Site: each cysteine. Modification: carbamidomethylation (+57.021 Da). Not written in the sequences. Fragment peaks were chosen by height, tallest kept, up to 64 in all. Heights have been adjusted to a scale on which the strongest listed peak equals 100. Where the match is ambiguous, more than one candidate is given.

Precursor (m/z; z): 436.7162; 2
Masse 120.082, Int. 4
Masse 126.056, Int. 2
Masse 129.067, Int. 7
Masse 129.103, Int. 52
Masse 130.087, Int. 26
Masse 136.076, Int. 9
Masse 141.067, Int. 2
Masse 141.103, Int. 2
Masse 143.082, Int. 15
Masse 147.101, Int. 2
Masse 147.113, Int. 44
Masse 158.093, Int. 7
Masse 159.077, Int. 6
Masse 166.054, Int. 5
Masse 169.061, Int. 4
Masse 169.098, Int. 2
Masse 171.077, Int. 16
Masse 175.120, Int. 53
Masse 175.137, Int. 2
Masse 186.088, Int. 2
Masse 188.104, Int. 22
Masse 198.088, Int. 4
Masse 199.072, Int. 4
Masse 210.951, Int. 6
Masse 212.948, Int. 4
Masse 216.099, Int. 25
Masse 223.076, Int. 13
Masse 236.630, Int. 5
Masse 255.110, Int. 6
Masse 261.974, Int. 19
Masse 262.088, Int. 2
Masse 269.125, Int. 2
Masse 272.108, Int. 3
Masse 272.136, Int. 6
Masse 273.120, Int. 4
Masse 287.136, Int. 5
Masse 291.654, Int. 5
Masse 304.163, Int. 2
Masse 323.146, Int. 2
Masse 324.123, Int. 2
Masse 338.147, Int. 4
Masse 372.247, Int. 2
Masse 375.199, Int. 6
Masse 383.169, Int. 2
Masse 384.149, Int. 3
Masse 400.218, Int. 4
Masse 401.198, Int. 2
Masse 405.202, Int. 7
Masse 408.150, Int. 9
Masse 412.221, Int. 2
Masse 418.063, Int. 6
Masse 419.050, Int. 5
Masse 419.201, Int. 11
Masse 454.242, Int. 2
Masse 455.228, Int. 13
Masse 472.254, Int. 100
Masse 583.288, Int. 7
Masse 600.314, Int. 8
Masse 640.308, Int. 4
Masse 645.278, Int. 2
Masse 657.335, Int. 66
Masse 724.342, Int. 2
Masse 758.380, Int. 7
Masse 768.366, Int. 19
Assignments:
  175.120 y1+ +R
  304.163 y2+ +E
  375.199 y3+ +A
  472.254 y4+ +P
  236.630 y4++
  600.314 y5+ +Q
  657.335 y6+ +G
  758.380 y7+ +T
  216.099 b2+ +NT
  273.120 b3+ +G
  158.093 y1-NH3+
  287.136 y2-NH3+
  454.242 y4-H2O+
  455.228 y4-NH3+
  583.288 y5-NH3+
  291.654 y5-H2O++
  640.308 y6-NH3+
  198.088 b2-H2O+
  199.072 b2-NH3+
  255.110 b3-H2O+
  383.169 b4-H2O+
  384.149 b4-NH3+
  188.104 a2+
  141.067 TG-H2O internal
  141.103 PA-CO internal
  159.077 TG internal
  169.098 PA internal
  186.088 GQ internal
Likeliest peptide: NTGQPAER
Match confidence: 0.99
Precursor mass error: +3.5 ppm; Bonds covered: 7 of 7; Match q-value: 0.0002

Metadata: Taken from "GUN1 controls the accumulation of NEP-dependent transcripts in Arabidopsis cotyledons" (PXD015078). Sample source (organism): Arabidopsis thaliana. Sample conditions: strain: Col-0; genotype: wild type; material: seedlings (cotyledons); treatment: none (no lincomycin); time: 6 days after sowing; extract: soluble protein fraction. Protein digestion was performed with trypsin. Data were collected on Q Exactive.